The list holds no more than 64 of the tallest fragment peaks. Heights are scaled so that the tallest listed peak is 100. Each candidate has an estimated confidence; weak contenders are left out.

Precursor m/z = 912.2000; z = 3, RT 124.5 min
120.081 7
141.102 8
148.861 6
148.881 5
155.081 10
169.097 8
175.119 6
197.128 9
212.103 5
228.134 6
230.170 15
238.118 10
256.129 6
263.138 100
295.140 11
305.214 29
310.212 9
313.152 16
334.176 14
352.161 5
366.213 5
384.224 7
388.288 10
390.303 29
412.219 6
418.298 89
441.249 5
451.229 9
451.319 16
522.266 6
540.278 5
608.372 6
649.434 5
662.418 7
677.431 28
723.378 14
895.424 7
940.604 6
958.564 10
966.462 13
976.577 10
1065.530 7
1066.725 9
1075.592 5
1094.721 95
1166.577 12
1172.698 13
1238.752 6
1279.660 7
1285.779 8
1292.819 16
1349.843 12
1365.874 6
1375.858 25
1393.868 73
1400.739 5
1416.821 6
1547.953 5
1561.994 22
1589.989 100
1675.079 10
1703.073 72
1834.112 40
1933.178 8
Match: [TMTpro]-LPFK[TMTpro]PTTPVIMVGPGTGVAPF, high
Explained intensity: 78%; Specificity: one end was not made by the enzyme
Peak assignments: {"b9": 1589.989, "y2": 263.138, "b4": 1094.721, "b1": 418.298, "b7": 1393.868, "b10": 1703.073, "b11": 1834.112, "a1": 390.303, "intact tag": 305.214, "internal PFK[TMTpro]": 677.431, "b7-H2O": 1375.858, "a9": 1561.994, "internal GPGT": 313.152, "b6": 1292.819, "y3": 334.176, "a10": 1675.079, "internal GP": 155.081, "internal PGT-H2O": 238.118, "internal PFK[TMTpro]PTT": 976.577, "internal PV": 197.128, "a4": 1066.725, "internal PVI": 310.212, "internal AP": 169.097, "b12": 1933.178, "internal AP-CO": 141.102, "b3": 662.418, "immonium F": 120.081, "a7": 1365.874, "internal PGT": 256.129, "internal PGTGV": 412.219, "internal GVA": 228.134, "internal GPG": 212.103, "internal PVIM": 441.249}

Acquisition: The specimen is from Mus musculus. Experimental condition: material: chondrocytes; extract: total protein (unenriched); fraction: 05. The enzyme used for digestion was trypsin. Instrument of acquisition: Orbitrap Fusion Lumos.